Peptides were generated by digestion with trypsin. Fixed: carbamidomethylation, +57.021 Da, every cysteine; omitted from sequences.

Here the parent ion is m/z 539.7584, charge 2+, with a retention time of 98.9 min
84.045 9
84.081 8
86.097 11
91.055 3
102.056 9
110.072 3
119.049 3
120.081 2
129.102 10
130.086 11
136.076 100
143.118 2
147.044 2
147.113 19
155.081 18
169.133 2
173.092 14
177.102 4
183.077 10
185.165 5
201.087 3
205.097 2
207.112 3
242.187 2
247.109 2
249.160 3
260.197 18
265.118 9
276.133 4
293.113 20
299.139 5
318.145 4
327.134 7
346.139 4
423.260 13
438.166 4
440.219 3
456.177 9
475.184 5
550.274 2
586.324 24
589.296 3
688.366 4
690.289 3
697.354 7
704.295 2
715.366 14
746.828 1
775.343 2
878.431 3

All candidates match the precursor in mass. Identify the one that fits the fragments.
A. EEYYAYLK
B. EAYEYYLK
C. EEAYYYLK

B. Ion matches (b and y): 3 for A, 7 for B and 4 for C.

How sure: very high, 99%
Ion assignments:
  84.045 immonium E-H2O
  84.081 immonium K-NH3
  86.097 immonium L/I
  102.056 a1
  129.102 y1-H2O
  130.086 y1-NH3
  136.076 immonium Y
  147.113 y1
  173.092 a2
  183.077 b2-H2O
  201.087 b2
  242.187 y2-H2O
  260.197 y2
  265.118 YE-CO internal
  293.113 YE internal
  299.139 YY-CO internal
  327.134 YY internal
  346.139 b3-H2O
  423.260 y3
  438.166 YEY-H2O internal
  440.219 YYL internal
  456.177 YEY internal
  475.184 b4-H2O
  586.324 y4
  697.354 y5-H2O
  715.366 y5
  878.431 y6